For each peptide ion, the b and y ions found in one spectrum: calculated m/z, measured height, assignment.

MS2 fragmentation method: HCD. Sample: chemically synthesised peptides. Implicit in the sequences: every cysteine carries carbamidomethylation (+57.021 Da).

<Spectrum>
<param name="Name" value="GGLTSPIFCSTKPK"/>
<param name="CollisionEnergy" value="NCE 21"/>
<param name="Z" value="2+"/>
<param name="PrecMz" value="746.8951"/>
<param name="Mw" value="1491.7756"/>
<mzs>1077.58 633.33 244.17 582.81 539.29 1164.61 416.21 1249.62 329.18 867.44 228.13 689.87 720.37 1265.66 626.35 372.26 560.34 773.42 980.52 147.11 1121.53 473.31 933.45 513.27 1020.48</mzs>
<intensities>1.00 0.42 0.38 0.37 0.33 0.31 0.28 0.20 0.19 0.18 0.14 0.14 0.12 0.10 0.07 0.06 0.06 0.06 0.06 0.05 0.05 0.03 0.03 0.02 0.02</intensities>
<assignment>"y9" "y11²⁺" "y2" "y10²⁺" "y9²⁺" "y10" "b5" "b12" "b4" "y7" "b3" "y12²⁺" "y6" "y11" "b7" "y3" "y5" "b8" "y8" "y1" "b11" "y4" "b9" "b6" "b10"</assignment>
</Spectrum>

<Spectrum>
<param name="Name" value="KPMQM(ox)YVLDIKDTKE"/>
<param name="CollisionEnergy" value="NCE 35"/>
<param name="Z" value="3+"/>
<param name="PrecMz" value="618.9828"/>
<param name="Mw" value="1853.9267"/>
<mzs>148.06 632.29 620.33 795.35 848.44 961.52 377.20 316.65 492.23 367.21 733.41 894.42 276.16 485.25 1122.53 398.18 226.15 310.67 739.87 481.26 863.92 243.13 424.72 1060.59 749.88 854.44</mzs>
<intensities>1.00 0.87 0.84 0.84 0.84 0.75 0.72 0.59 0.59 0.53 0.50 0.50 0.47 0.34 0.31 0.25 0.19 0.19 0.19 0.16 0.16 0.12 0.12 0.12 0.09 0.06</intensities>
<assignment>"y1" "b5" "y5" "b6" "y7" "y8" "y3" "b5²⁺" "y4" "y6²⁺" "y6" "b7" "y2" "b4" "b9" "b6²⁺" "b2" "y5²⁺" "b12²⁺" "y8²⁺" "y14²⁺" "b4²⁺" "y7²⁺" "y9" "y12²⁺" "b14²⁺"</assignment>
</Spectrum>

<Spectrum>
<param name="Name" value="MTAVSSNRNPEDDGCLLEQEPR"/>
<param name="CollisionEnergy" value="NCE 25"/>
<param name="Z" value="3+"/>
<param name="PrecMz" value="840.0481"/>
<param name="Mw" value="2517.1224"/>
<mzs>1058.47 1143.52 771.40 1059.46 658.32 1108.01 1014.96 272.17 1194.05 233.10 304.13 884.48 1101.54 961.45 1216.56 403.20 529.27 779.35 1331.59 971.44 817.83 1044.51 401.21 1187.55 874.37 914.42 1123.99 1302.57 1417.60 442.75 481.23 490.23 522.76 651.79 847.41 930.91 175.12 386.20 594.28 709.30 737.82 836.37 1172.51 1474.62</mzs>
<intensities>1.00 0.54 0.38 0.38 0.35 0.30 0.22 0.21 0.20 0.18 0.18 0.18 0.18 0.17 0.15 0.13 0.13 0.13 0.11 0.08 0.07 0.07 0.06 0.05 0.04 0.04 0.04 0.04 0.04 0.03 0.03 0.03 0.03 0.03 0.03 0.03 0.02 0.02 0.02 0.02 0.02 0.02 0.02 0.02</intensities>
<assignment>"y18²⁺" "y20²⁺" "y6" "b19²⁺" "y5" "y19²⁺" "y17²⁺" "y2" "y21²⁺" "b2" "b3" "y7" "y9" "b9" "y10" "b4" "y4" "y13²⁺" "y11" "y16²⁺" "b15²⁺" "y8" "y3" "b11" "b16²⁺" "y15²⁺" "b20²⁺" "b12" "b13" "y7²⁺" "b9²⁺" "b5" "y8²⁺" "b12²⁺" "b8" "b17²⁺" "y1" "y6²⁺" "b11²⁺" "b13²⁺" "b14²⁺" "y14²⁺" "b21²⁺" "b14"</assignment>
</Spectrum>

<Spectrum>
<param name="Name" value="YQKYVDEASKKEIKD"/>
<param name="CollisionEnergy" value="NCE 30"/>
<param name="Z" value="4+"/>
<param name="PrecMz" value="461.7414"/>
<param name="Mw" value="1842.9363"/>
<mzs>581.80 518.28 524.29 459.77 712.87 583.29 631.34 262.14 292.13 632.36 134.04 424.25 375.22 420.22 560.96 399.20 504.27 847.49 316.68 388.20 421.23 380.73 570.97 682.36 918.53 306.85 760.46 1162.59 341.68 490.58 776.91</mzs>
<intensities>1.00 0.46 0.46 0.41 0.36 0.32 0.30 0.27 0.22 0.21 0.14 0.14 0.13 0.11 0.11 0.10 0.10 0.08 0.06 0.06 0.06 0.05 0.05 0.05 0.05 0.03 0.03 0.03 0.02 0.02 0.02</intensities>
<assignment>"y10²⁺" "y13³⁺" "y9²⁺" "y8²⁺" "y12²⁺" "b4" "y11²⁺" "y2" "b2" "y5" "y1" "y7²⁺" "y3" "b3" "y14³⁺" "b6²⁺" "y4" "y7" "y5²⁺" "y10³⁺" "y11³⁺" "y6²⁺" "b14³⁺" "b5" "y8" "y8³⁺" "y6" "y10" "b5²⁺" "b12³⁺" "y13²⁺"</assignment>
</Spectrum>

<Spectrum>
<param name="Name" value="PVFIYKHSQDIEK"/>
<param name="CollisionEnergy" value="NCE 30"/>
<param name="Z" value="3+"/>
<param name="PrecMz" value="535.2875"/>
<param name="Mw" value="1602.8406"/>
<mzs>704.37 753.90 197.13 856.42 574.29 719.36 147.11 630.83 428.71 344.20 389.24 276.16 984.51 1147.57 608.31 457.28 492.76 504.27 632.33 729.37 664.85 1260.66</mzs>
<intensities>1.00 0.37 0.35 0.28 0.25 0.21 0.17 0.17 0.15 0.14 0.11 0.09 0.09 0.09 0.07 0.05 0.05 0.04 0.04 0.04 0.02 0.01</intensities>
<assignment>"y11²⁺" "y12²⁺" "b2" "y7" "y9²⁺" "y6" "y1" "y10²⁺" "y7²⁺" "b3" "y3" "y2" "y8" "y9" "b10²⁺" "b4" "y8²⁺" "y4" "y5" "b12²⁺" "b11²⁺" "y10"</assignment>
</Spectrum>